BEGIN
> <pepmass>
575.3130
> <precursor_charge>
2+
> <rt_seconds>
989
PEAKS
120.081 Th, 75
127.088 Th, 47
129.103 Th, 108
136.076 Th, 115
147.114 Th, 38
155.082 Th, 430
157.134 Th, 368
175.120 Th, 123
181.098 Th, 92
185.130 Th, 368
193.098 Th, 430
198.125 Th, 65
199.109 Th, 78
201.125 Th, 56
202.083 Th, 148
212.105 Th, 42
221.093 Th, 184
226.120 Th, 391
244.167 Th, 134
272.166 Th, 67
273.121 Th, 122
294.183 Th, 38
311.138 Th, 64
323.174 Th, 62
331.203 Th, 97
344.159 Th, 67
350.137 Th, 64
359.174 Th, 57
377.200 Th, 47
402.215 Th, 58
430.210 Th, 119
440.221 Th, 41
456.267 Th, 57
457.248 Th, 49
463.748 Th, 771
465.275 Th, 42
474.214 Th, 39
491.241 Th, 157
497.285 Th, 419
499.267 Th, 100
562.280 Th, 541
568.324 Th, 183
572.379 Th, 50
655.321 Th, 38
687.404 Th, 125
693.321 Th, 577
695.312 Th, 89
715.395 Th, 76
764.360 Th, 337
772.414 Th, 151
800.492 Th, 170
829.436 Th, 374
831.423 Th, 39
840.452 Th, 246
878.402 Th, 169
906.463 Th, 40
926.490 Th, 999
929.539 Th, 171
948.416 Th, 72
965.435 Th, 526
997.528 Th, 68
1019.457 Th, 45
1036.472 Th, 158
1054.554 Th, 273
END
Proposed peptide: GYELDKISPK [0.99]
Mods: none | Monoisotopic mass: 1148.6077 Da | Matched intensity: 16% | Bonds covered: 7 of 9 | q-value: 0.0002 | Protein match: Outer membrane protein assembly factor BamA (bamA, A0A4P6HHS7) | Position in protein: 780-789 | Order taken from the database: G1-Y2, K6-I7
Fragment matches:
147.11	y1
244.17	y2
331.20	y3
572.38	y5
687.40	y6
800.49	y7
929.54	y8
465.28	y8 2+
221.09	b2
350.14	b3
906.46	b8
129.10	y1-H2O
456.27	y8-H2O 2+
193.10	a2
136.08	Imm-Y
Further peaks fit a co-eluting peptide: LASNAMANAMR (2+, m/z 575.28): y1 175.12, b2 185.13, y3 377.20, y4 491.24, y5 562.28, y6 693.32, y7 764.36, y8 878.40, y9 965.44, y10 1036.47

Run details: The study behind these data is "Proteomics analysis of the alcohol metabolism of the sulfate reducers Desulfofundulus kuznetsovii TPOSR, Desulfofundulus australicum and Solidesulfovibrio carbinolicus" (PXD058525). The digesting enzyme was trypsin. Instrument and fragmentation method: Orbitrap Exploris 480, HCD.